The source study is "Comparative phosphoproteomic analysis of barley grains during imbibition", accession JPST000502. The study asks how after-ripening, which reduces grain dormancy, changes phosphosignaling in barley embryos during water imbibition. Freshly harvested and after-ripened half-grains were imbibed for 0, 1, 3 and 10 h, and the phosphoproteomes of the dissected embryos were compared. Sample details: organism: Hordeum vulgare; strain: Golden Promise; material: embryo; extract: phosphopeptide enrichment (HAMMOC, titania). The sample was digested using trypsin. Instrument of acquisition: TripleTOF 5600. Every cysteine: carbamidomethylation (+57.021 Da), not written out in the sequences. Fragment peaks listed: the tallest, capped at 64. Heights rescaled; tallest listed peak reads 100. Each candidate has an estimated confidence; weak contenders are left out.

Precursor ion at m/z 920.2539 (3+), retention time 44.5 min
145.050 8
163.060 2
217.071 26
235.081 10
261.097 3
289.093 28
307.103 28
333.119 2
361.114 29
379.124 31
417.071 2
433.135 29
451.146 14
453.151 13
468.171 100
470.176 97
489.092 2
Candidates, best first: none found